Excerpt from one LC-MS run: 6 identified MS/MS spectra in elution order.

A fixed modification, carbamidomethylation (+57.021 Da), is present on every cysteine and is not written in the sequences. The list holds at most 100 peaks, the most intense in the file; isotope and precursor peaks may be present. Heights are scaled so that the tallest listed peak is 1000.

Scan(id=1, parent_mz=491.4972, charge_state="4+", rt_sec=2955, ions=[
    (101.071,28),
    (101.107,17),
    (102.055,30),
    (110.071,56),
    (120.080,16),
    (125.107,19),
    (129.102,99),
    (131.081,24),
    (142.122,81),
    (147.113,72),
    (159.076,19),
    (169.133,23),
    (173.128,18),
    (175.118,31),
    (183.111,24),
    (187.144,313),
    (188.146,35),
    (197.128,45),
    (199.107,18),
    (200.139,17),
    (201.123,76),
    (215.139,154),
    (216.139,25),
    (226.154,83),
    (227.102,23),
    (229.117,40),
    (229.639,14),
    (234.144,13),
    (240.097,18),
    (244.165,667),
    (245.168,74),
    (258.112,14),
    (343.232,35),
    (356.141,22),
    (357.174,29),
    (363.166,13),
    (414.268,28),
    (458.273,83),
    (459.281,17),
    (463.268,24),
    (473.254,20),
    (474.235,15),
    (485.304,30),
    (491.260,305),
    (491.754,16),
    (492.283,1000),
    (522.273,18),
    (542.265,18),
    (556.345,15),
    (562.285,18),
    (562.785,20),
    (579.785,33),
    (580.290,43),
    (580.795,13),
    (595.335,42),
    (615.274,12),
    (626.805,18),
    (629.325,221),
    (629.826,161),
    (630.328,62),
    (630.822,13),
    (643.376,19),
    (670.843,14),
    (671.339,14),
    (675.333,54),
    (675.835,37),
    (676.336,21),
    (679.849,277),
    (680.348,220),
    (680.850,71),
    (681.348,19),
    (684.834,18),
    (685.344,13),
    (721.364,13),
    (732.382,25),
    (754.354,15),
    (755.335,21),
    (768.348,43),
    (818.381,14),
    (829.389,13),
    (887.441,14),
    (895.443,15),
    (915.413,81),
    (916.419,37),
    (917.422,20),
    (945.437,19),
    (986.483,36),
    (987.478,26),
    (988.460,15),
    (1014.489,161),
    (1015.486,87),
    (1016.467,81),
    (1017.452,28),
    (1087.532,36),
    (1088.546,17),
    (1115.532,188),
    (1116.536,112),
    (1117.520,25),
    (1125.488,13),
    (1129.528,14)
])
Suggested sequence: VEQVGTPEEVYHHPVSR
ID confidence: good, 90%
Fragment matches: y_1 175.118, y_4 458.273, y_4++ 229.639, y_5 595.335, y_6 732.382, y_7 895.443, y_9++ 562.285, y_10++ 626.805, y_11++ 675.333, y_13++ 754.354, b_2 229.117, b_3 357.174, b_12++ 684.834, a_2 201.123, immonium Q 101.071, immonium E 102.055, immonium H 110.071, y_9++ isotope 562.785, y_11++ isotope 675.835, y_11++ 2nd isotope 676.336

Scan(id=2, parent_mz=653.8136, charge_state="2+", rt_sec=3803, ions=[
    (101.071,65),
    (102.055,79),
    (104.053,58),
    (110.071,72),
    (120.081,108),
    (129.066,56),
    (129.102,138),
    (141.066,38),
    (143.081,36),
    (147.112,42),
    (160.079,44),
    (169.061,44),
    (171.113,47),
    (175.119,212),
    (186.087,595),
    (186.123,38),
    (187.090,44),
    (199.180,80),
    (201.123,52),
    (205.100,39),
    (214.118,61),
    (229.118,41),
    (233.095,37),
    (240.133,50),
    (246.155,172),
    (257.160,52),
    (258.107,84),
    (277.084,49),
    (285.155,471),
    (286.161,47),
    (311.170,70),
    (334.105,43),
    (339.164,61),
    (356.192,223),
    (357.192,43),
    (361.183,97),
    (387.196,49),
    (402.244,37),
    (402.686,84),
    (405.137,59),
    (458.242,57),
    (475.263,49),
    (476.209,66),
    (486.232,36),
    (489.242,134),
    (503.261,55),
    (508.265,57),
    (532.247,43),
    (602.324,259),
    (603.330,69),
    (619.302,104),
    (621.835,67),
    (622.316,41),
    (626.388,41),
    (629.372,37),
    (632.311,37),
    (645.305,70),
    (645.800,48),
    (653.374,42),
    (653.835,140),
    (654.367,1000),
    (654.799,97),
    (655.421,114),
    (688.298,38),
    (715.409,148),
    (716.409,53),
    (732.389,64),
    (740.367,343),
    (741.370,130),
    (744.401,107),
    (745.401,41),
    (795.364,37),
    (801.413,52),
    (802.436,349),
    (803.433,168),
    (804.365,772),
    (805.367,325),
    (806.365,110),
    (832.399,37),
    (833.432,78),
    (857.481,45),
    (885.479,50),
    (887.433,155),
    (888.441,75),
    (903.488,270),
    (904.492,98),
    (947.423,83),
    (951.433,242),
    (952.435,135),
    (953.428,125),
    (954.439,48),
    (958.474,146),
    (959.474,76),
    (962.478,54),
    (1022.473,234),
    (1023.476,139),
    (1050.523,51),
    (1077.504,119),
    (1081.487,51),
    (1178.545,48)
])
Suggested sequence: ANVAFPNGM(ox)VDR
ID confidence: firm, 99%
Fragment matches: y_1 175.119, y_7 804.365, y_7++ 402.686, y_8 951.433, y_9 1022.473, b_2 186.087, b_3 285.155, b_4 356.192, b_5 503.261, y_7-CH4SO 740.367, y_8-CH4SO 887.433, y_9-CH4SO 958.474, b_2-NH3 169.061, b_4-NH3 339.164, b_5-NH3 486.232, a_3 257.160, a_5 475.263, parent-NH3++ 645.305, immonium M 104.053, immonium F 120.081, b_2 isotope 187.090, b_3 isotope 286.161, b_4 isotope 357.192, y_7-CH4SO isotope 741.370, y_7 isotope 805.367, y_7 2nd isotope 806.365, y_8-CH4SO isotope 888.441, y_8 isotope 952.435, y_9-CH4SO isotope 959.474, y_9 isotope 1023.476
Probable second peptide in the scan: AGEM(ox)TSILQDAR [z=2] - b_2 129.066, y_2 246.155, b_3 258.107, y_3 361.183, y_4 489.242, y_5 602.324, y_6 715.409, y_7 802.436, y_8 903.488, y_9 1050.523

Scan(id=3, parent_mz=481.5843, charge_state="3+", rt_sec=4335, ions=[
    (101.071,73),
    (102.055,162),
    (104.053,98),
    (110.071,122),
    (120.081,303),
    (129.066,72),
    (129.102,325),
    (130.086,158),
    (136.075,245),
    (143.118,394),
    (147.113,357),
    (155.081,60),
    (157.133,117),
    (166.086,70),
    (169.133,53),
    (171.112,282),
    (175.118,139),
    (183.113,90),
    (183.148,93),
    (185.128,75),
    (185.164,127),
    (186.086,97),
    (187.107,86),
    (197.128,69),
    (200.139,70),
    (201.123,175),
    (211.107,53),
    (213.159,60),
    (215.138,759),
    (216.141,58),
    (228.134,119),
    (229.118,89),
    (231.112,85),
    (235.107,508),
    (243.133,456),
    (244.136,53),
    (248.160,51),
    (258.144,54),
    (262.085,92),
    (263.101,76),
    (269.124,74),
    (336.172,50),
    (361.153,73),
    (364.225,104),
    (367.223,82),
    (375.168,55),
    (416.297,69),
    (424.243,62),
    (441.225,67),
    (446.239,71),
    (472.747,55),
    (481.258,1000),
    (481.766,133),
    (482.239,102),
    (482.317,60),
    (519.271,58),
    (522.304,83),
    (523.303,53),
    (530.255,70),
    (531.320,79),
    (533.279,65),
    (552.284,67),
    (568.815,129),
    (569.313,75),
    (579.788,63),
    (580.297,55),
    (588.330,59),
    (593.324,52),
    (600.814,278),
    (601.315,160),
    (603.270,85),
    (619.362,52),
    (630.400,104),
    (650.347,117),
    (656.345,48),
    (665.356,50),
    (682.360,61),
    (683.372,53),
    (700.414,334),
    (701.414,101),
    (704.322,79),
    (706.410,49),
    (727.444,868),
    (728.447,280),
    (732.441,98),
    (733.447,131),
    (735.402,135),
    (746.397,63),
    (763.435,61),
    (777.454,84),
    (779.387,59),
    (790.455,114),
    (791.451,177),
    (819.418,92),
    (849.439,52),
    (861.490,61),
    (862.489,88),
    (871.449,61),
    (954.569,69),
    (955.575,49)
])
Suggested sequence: LEPGNLHLM(ox)FQK
ID confidence: good, 90%
Fragment matches: y_1 147.113, y_5 682.360, y_6 819.418, y_9++ 552.284, y_10++ 600.814, b_2 243.133, y_1-H2O 129.102, y_1-NH3 130.086, y_2-NH3 258.144, y_10-CH4SO++ 568.815, a_2 215.138, PGN internal 269.124, PGNLH internal 519.271, immonium Q 101.071, immonium E 102.055, immonium M 104.053, immonium H 110.071, immonium F 120.081, a_2 isotope 216.141, b_2 isotope 244.136, y_10-CH4SO++ isotope 569.313, y_10++ isotope 601.315
Probable second peptide in the scan: IEVM(ox)NIPVDKIR [z=3] - y_1 175.118, y_3 416.297, y_4 531.320, y_6 727.444, y_8 954.569

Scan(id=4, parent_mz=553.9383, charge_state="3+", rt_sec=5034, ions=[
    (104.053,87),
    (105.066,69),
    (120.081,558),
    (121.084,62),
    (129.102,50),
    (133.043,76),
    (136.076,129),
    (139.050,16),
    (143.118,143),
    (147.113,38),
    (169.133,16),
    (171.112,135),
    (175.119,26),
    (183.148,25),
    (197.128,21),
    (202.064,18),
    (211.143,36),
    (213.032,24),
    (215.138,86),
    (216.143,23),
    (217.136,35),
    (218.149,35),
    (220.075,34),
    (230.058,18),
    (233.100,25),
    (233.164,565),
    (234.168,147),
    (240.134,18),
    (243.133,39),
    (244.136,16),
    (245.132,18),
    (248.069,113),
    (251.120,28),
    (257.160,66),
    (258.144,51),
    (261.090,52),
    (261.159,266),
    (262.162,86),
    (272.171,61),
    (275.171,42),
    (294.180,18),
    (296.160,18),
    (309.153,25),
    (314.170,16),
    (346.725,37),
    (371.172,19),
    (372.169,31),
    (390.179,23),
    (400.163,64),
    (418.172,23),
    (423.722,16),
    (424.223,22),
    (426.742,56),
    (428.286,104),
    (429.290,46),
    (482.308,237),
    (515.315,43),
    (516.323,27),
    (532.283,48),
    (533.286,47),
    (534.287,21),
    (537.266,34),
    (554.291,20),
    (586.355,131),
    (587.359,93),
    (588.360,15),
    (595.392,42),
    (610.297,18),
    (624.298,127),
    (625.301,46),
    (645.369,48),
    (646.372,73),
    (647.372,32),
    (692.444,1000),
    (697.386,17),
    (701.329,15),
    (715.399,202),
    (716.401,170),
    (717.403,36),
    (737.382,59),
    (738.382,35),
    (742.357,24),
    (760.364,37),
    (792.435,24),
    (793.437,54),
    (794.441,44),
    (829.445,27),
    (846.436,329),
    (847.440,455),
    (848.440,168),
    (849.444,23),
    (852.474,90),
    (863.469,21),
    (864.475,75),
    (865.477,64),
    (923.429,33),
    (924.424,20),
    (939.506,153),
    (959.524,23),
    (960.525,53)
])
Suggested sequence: TKGWADTYLSGDAFK
ID confidence: firm, 99%
Fragment matches: y_1 147.113, y_2 294.180, y_5 537.266, y_6 624.298, y_7 737.382, b_7 760.364, b_8 923.429, y_1-H2O 129.102, b_7-H2O 742.357, b_7-NH3++ 372.169, immonium F 120.081, immonium Y 136.076, immonium F isotope 121.084, y_6 isotope 625.301, y_7 isotope 738.382, b_8 isotope 924.424
Probable second peptide in the scan: FLMEASPLAK [z=2] - y_2 218.149, b_2 261.159, y_4 428.286, y_5 515.315, y_6 586.355, y_7 715.399, y_8 846.436, y_9 959.524

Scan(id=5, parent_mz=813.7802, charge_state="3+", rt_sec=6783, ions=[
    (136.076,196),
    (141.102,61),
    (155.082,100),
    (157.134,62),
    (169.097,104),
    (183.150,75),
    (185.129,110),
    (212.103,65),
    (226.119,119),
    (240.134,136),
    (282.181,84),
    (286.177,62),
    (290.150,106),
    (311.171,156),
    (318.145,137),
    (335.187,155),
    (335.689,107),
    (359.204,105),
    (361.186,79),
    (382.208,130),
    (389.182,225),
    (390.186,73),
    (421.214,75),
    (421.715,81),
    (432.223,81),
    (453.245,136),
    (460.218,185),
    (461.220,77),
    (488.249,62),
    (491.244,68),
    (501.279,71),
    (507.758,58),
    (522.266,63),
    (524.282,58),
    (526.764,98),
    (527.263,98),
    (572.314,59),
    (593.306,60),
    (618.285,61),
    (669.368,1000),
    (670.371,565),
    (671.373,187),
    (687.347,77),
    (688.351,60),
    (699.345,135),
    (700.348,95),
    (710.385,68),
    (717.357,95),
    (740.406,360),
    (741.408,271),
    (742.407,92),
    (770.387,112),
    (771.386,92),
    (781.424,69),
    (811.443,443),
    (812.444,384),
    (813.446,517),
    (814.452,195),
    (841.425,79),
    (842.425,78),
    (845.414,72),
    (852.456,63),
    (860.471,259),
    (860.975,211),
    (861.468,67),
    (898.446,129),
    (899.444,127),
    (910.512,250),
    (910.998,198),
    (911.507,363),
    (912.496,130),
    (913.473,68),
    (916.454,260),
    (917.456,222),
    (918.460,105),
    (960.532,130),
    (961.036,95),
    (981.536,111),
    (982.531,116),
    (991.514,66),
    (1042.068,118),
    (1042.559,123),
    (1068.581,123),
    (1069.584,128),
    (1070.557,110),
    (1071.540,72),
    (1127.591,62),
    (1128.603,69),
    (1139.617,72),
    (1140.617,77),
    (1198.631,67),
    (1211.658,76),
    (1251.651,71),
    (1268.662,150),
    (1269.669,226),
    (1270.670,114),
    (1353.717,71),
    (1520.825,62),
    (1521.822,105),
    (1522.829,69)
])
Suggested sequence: IATAYVTPLGVSDHSIVIEALNR
ID confidence: good, 90%
Fragment matches: y_12 1353.717, y_16++ 860.471, y_17++ 910.998, y_18++ 960.532, y_19++ 1042.068, b_2 185.129, b_3 286.177, y_20-H2O++ 1068.581, a_2 157.134, immonium Y 136.076, y_16++ isotope 860.975, y_17++ isotope 911.507, y_18++ isotope 961.036
Probable second peptide in the scan: AGTPQYVQAPIAAPGYAAPAAAAASAVAAPAAAPSR [z=4] - y_3 359.204, y_5 501.279, y_6 572.314, b_6 618.285, y_7 669.368, b_7 717.357, y_8 740.406, y_9 811.443, b_8 845.414, y_10 910.512, b_9 916.454, y_13 1139.617, b_13 1268.662, y_18 1520.825

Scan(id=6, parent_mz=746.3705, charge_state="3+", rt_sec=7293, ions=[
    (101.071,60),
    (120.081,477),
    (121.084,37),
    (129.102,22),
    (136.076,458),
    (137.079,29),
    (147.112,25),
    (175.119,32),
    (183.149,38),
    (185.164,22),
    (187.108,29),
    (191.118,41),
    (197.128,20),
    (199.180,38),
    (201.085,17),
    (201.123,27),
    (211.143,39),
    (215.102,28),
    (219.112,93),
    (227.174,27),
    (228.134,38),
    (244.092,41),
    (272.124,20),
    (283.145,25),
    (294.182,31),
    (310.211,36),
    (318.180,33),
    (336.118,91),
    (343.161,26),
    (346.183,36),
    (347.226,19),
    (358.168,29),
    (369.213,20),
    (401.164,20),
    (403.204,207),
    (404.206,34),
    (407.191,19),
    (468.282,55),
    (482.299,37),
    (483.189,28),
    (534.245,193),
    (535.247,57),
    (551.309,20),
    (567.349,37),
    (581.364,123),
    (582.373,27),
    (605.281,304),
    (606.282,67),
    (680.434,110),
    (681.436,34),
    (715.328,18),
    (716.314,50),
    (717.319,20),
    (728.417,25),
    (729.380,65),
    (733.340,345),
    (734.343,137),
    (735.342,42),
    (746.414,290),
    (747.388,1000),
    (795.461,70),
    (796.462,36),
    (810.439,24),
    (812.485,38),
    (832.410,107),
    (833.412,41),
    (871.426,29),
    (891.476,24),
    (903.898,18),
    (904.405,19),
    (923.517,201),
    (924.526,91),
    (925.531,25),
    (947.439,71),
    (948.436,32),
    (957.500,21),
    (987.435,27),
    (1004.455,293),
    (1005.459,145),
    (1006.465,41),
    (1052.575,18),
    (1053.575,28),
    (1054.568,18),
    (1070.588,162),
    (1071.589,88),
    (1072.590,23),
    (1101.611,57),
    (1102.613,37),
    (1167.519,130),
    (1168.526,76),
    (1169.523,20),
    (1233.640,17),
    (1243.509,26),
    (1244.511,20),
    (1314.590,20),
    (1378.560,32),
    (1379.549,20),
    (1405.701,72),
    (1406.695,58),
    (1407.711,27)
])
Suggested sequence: LPVTAVVDQFYGDVQAMGGNR
ID confidence: firm, 99%
Fragment matches: y_1 175.119, y_3 346.183, y_4 403.204, y_5 534.245, y_6 605.281, y_7 733.340, y_8 832.410, y_9 947.439, y_10 1004.455, y_11 1167.519, y_12 1314.590, b_2 211.143, b_3 310.211, b_5 482.299, b_6 581.364, b_7 680.434, b_8 795.461, b_9 923.517, b_10 1070.588, b_11 1233.640, b_13 1405.701, y_7-NH3 716.314, y_10-NH3 987.435, b_10-H2O 1052.575, a_2 183.149, VD-CO internal 187.108, PV internal 197.128, VT internal 201.123, VD internal 215.102, VQ internal 228.134, DQ internal 244.092, GDV internal 272.124, YGD internal 336.118, VDQ internal 343.161, PVTA internal 369.213, PVTAV internal 468.282, FYGD internal 483.189, PVTAVV internal 567.349, immonium Q 101.071, immonium F 120.081, immonium Y 136.076, immonium F isotope 121.084, immonium Y isotope 137.079, y_4 isotope 404.206, y_5 isotope 535.247, b_6 isotope 582.373, y_6 isotope 606.282, b_7 isotope 681.436, y_7-NH3 isotope 717.319, y_7 isotope 734.343, y_7 2nd isotope 735.342, b_8 isotope 796.462, y_8 isotope 833.412, b_9 isotope 924.526, b_9 2nd isotope 925.531, y_9 isotope 948.436, y_10 isotope 1005.459, y_10 2nd isotope 1006.465, b_10 isotope 1071.589, b_10 2nd isotope 1072.590, y_11 isotope 1168.526, y_11 2nd isotope 1169.523, b_13 isotope 1406.695

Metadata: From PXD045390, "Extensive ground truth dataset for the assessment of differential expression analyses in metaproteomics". For digestion, trypsin was used. Mass spectrometer: Orbitrap Exploris 480. Fragmentation method: HCD.